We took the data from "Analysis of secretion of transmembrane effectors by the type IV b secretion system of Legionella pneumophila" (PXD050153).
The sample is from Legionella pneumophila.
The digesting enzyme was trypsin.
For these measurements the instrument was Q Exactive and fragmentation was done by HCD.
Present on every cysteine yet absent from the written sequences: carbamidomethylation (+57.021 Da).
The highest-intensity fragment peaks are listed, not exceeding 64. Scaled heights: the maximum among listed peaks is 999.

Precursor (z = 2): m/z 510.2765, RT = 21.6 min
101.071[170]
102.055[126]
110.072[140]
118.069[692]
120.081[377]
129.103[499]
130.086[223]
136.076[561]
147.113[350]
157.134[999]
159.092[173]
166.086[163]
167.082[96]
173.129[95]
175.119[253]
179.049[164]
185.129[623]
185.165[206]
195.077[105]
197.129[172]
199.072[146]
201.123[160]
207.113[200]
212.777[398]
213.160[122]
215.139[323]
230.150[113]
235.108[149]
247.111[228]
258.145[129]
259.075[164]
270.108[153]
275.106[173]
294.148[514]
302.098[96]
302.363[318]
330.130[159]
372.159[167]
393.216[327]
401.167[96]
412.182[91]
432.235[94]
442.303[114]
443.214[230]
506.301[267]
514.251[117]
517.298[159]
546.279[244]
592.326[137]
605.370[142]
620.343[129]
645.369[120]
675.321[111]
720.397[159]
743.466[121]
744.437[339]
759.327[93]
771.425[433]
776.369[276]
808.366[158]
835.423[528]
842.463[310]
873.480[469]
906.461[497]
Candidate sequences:
1. IADDVLVM(ox)K, probability 99%
Elemental formula: C44H78N10O15S; Theoretical neutral mass: 1018.5369 Da; Mass error: +1.5 ppm; Share of listed intensity explained: 43%; Backbone bonds with an ion: 8 of 8; Observed mass: 1018.538 Da
Labelled peaks: 147.113: y1; 294.148: y2; 393.216: y3; 506.301: y4; 605.370: y5; 720.397: y6; 835.423: y7; 906.461: y8; 185.129: b2; 514.251: b5; 129.103: y1-H2O; 130.086: y1-NH3; 230.150: y2-CH4SO; 442.303: y4-CH4SO; 771.425: y7-CH4SO; 842.463: y8-CH4SO; 157.134: a2; 302.098: ADD internal; 330.130: DDV internal; 401.167: ADDV internal; 443.214: DDVL internal